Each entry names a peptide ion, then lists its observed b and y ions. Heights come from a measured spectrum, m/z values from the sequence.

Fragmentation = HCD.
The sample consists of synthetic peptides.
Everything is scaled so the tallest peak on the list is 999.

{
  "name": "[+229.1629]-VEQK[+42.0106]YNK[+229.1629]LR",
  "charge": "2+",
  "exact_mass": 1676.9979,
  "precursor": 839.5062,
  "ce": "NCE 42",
  "msms": [[175.119, 949, "y1+"], [288.203, 170, "y2+"], [329.239, 999, "b1+"], [458.281, 849, "b2+"], [586.340, 420, "b3+"], [610.869, 110, "y7++"], [645.461, 160, "y3+"], [695.908, 120, "b7++"], [752.450, 110, "b8++"], [756.445, 500, "b4+"], [759.504, 180, "y4+"], [919.509, 170, "b5+"], [922.567, 300, "y5+"], [1033.552, 250, "b6+"], [1092.673, 130, "y6+"], [1220.731, 330, "y7+"], [1349.774, 460, "y8+"]]
}

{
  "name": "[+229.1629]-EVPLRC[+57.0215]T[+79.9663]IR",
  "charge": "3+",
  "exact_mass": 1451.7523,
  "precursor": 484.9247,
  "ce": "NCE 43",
  "msms": [[175.119, 559, "y1+"], [288.203, 190, "y2+"], [359.213, 490, "b1+"], [412.763, 170, "b5++"], [458.281, 999, "b2+"], [492.779, 20, "b6++"], [555.334, 80, "b3+"], [668.418, 80, "b4+"]]
}

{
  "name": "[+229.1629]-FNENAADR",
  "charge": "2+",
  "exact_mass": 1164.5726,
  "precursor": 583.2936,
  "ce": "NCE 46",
  "msms": [[175.119, 999, "y1+"], [290.146, 50, "y2+"], [361.183, 50, "y3+"], [377.239, 200, "b1+"], [432.220, 60, "y4+"], [491.282, 210, "b2+"], [546.263, 130, "y5+"], [620.324, 300, "b3+"], [675.306, 40, "y6+"], [734.367, 300, "b4+"], [789.349, 70, "y7+"], [805.404, 80, "b5+"]]
}

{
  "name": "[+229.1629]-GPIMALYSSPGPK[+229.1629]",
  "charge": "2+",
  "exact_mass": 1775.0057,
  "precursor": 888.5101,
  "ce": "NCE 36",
  "msms": [[287.192, 220, "b1+"], [376.276, 110, "y1+"], [384.244, 50, "b2+"], [473.328, 370, "y2+"], [497.328, 280, "b3+"], [530.350, 140, "y3+"], [627.403, 999, "y4+"], [628.369, 430, "b4+"], [699.406, 460, "b5+"], [714.435, 230, "y5+"], [801.467, 200, "y6+"], [812.490, 360, "b6+"], [964.530, 180, "y7+"], [975.553, 200, "b7+"], [1062.586, 140, "b8+"], [1077.614, 90, "y8+"], [1148.651, 90, "y9+"], [1149.618, 140, "b9+"], [1279.692, 50, "y10+"], [1303.692, 40, "b11+"], [1489.829, 20, "y12+"]]
}

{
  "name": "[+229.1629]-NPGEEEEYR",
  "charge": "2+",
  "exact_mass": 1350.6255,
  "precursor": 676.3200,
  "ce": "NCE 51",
  "msms": [[175.119, 959, "y1+"], [338.182, 809, "y2+"], [344.213, 999, "b1+"], [441.266, 70, "b2+"], [467.225, 140, "y3+"], [498.287, 240, "b3+"], [596.267, 110, "y4+"], [627.330, 320, "b4+"], [725.310, 90, "y5+"], [756.373, 170, "b5+"], [854.353, 20, "y6+"], [885.415, 40, "b6+"], [911.374, 60, "y7+"], [1008.427, 80, "y8+"]]
}

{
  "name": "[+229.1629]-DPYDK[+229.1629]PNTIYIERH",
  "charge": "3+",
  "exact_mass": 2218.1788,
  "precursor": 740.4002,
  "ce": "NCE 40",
  "msms": [[156.077, 230, "y1+"], [312.178, 90, "y2+"], [345.197, 999, "b1+"], [442.250, 50, "b2+"], [523.275, 20, "y8++"], [539.303, 150, "b5++"], [554.305, 40, "y4+"], [605.313, 50, "b3+"], [644.851, 110, "b7++"], [695.374, 460, "b8++"], [717.368, 60, "y5+"], [720.340, 430, "b4+"], [750.430, 110, "y10++"], [751.916, 180, "b9++"], [830.452, 30, "y6+"], [833.448, 110, "b10++"], [889.990, 40, "b11++"], [931.500, 50, "y7+"], [938.002, 90, "y13++"], [954.511, 60, "b12++"], [1032.562, 50, "b13++"], [1045.542, 30, "y8+"], [1142.595, 110, "y9+"]]
}

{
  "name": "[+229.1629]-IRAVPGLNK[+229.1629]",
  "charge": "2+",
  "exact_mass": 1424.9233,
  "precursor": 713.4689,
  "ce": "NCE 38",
  "msms": [[343.254, 150, "b1+"], [376.276, 589, "y1+"], [490.319, 210, "y2+"], [499.355, 270, "b2+"], [525.835, 40, "b8++"], [542.345, 70, "y8++"], [570.393, 130, "b3+"], [660.424, 60, "y4+"], [669.461, 240, "b4+"], [757.477, 999, "y5+"], [823.535, 30, "b6+"], [856.545, 120, "y6+"], [927.582, 150, "y7+"], [936.619, 70, "b7+"], [1050.662, 130, "b8+"], [1083.684, 30, "y8+"]]
}

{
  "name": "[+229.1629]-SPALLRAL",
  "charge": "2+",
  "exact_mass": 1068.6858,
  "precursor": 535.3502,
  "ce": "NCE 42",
  "msms": [[132.102, 130, "y1+"], [203.139, 120, "y2+"], [317.202, 599, "b1+"], [359.240, 110, "y3+"], [377.253, 20, "y7++"], [434.284, 310, "b6++"], [469.803, 40, "b7++"], [472.324, 80, "y4+"], [485.292, 769, "b3+"], [585.408, 70, "y5+"], [598.376, 999, "b4+"], [656.445, 80, "y6+"], [711.460, 220, "b5+"], [753.498, 529, "y7+"]]
}

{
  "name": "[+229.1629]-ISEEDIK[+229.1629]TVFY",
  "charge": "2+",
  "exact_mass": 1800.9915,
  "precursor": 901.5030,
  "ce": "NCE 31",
  "msms": [[329.150, 30, "y2+"], [343.254, 280, "b1+"], [430.286, 70, "b2+"], [559.329, 100, "b3+"], [637.374, 310, "b7++"], [687.898, 589, "b8++"], [737.432, 999, "b9++"], [803.398, 659, "b5+"], [810.966, 869, "b10++"], [886.524, 210, "y5+"], [916.482, 160, "b6+"], [999.608, 410, "y6+"], [1114.635, 110, "y7+"], [1243.677, 110, "y8+"], [1273.740, 40, "b7+"], [1372.720, 70, "y9+"], [1459.752, 390, "y10+"]]
}

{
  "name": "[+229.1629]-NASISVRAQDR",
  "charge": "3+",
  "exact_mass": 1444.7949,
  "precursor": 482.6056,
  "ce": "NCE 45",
  "msms": [[175.119, 999, "y1+"], [290.146, 70, "y2+"], [323.175, 10, "y5++"], [344.213, 340, "b1+"], [372.709, 20, "y6++"], [415.250, 490, "b2+"], [418.204, 60, "y3+"], [472.767, 20, "y8++"], [479.288, 50, "b7++"], [489.242, 250, "y4+"], [502.282, 709, "b3+"], [516.283, 20, "y9++"], [551.802, 30, "y10++"], [578.835, 20, "b9++"], [615.366, 150, "b4+"], [636.349, 40, "b10++"], [645.343, 50, "y5+"], [702.398, 160, "b5+"], [801.467, 20, "b6+"]]
}

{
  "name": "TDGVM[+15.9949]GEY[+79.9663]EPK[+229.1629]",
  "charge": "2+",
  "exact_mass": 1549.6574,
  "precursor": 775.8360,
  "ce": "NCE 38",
  "msms": [[217.082, 100, "b2+"], [274.103, 330, "b3+"], [373.172, 90, "b4+"], [376.276, 230, "y1+"], [473.328, 999, "y2+"], [589.754, 60, "y7++"], [602.371, 110, "y3+"], [845.401, 200, "y4+"], [974.443, 50, "y5+"], [1031.465, 280, "y6+"], [1178.500, 30, "y7+"]]
}